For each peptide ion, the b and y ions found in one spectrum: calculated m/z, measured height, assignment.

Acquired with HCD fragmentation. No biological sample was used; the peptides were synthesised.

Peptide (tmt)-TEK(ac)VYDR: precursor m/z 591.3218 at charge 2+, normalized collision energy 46
[
175.1190		100 <y1>
290.1459		8 <y2>
331.2179		10 <b1>
453.2092		6 <y3>
460.2605		18 <b2>
552.2776		5 <y4>
630.3660		41 <b3>
722.3832		7 <y5>
729.4344		13 <b4>
851.4258		5 <y6>
1007.5247		5 <b6>
]

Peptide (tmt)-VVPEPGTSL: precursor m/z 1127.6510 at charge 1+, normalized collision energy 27
[
329.2386		22 <b1>
428.3070		100 <b2>
474.2558		47 <y5>
525.3598		3 <b3>
654.4024		71 <b4>
700.3512		48 <y7>
751.4551		2 <b5>
799.4196		18 <y8>
808.4766		3 <b6>
909.5243		8 <b7>
996.5563		7 <b8>
]

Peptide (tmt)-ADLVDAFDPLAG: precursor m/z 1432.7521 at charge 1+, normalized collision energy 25
[
301.2073		5 <b1>
357.2133		5 <y4>
416.2343		21 <b2>
472.2402		1 <y5>
529.3184		13 <b3>
628.3867		26 <b4>
743.4137		61 <b5>
814.4508		22 <b6>
961.5192		26 <b7>
1076.5461		100 <b8>
1173.5989		2 <b9>
1286.6830		5 <b10>
1357.7201		2 <b11>
]

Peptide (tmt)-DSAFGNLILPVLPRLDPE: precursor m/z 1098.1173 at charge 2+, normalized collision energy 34
[
245.1132		4 <y2>
345.1971		10 <b1>
432.2292		7 <b2>
503.2663		9 <b3>
650.3347		7 <b4>
726.3781		3 <y6>
821.3991		10 <b6>
862.0089		5 <b14^2>
934.4832		12 <b7>
976.0643		100 <b16^2>
1035.5834		14 <y9>
1047.5673		14 <b8>
1148.6674		6 <y10>
1160.6512		11 <b9>
1261.7515		4 <y11>
1356.7725		2 <b11>
1374.8356		3 <y12>
1469.8566		3 <b12>
1545.8999		3 <y14>
]

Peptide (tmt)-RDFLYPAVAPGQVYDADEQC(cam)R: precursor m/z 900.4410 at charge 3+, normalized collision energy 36
[
175.1190		12 <y1>
251.1528		6 <b2^2>
324.6870		2 <b3^2>
335.1496		4 <y2>
381.2290		6 <b4^2>
386.2713		3 <b1>
462.7607		26 <b5^2>
463.2082		10 <y3>
501.2982		6 <b2>
511.2870		43 <b6^2>
546.8056		100 <b7^2>
592.2508		42 <y4>
596.3398		54 <b8^2>
631.8584		36 <b9^2>
648.3667		3 <b3>
680.3848		1 <b10^2>
707.2777		10 <y5>
708.8955		4 <b11^2>
719.3068		7 <y12^2>
754.8254		3 <y13^2>
761.4507		11 <b4>
772.9248		8 <b12^2>
778.3148		57 <y6>
822.4590		3 <b13^2>
893.3418		32 <y7>
924.5141		31 <b5>
961.5042		2 <b15^2>
1021.5668		2 <b6>
1056.4052		69 <y8>
1092.6040		38 <b7>
1155.4735		31 <y9>
1191.6724		25 <b8>
1262.7095		35 <b9>
1283.5321		6 <y10>
1340.5536		23 <y11>
1416.7837		2 <b11>
1437.6063		58 <y12>
1508.6434		12 <y13>
1544.8423		1 <b12>
1607.7118		2 <y14>
1678.7489		1 <y15>
1775.8018		1 <y16>
]